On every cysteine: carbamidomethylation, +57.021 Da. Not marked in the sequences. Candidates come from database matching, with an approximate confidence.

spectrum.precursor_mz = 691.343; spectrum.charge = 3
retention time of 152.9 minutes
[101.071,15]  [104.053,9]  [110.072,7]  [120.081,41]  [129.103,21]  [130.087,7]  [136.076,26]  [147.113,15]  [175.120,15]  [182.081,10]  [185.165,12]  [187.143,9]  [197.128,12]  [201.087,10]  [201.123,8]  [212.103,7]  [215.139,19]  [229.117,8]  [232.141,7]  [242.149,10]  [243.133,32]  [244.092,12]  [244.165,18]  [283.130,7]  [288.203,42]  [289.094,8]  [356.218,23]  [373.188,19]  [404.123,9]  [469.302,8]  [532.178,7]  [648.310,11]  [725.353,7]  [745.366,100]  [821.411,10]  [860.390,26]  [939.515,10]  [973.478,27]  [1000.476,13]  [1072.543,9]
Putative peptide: IELLCQDQVLDPNMDLR 0.99
Modifications: only the fixed ones; Theoretical neutral mass: 2071.0078 Da; Neutral mass: 2071.007 Da; Order not shown by the fragments: I1-E2, C5-Q8, N13-D15
Identified fragments: [(101.07, "imm(Q)"), (104.05, "imm(M)"), (175.12, "y1"), (201.12, "internal LD-CO"), (212.10, "internal PN"), (215.14, "a2"), (229.12, "internal LD"), (243.13, "b2"), (244.09, "internal QD"), (288.20, "y2"), (289.09, "internal CQ"), (356.22, "b3"), (373.19, "y6²⁺"), (404.12, "internal CQD"), (469.30, "b4"), (532.18, "internal CQDQ"), (648.31, "y5"), (745.37, "y6"), (860.39, "y7"), (973.48, "y8"), (1000.48, "b8"), (1072.54, "y9")]

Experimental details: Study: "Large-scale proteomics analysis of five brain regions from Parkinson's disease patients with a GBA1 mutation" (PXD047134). Species: Homo sapiens. Conditions of this sample: material: brain tissue; clinical group: idiopathic Parkinson's disease. Protein cleavage by trypsin. Data were collected with HCD fragmentation on Q Exactive HF.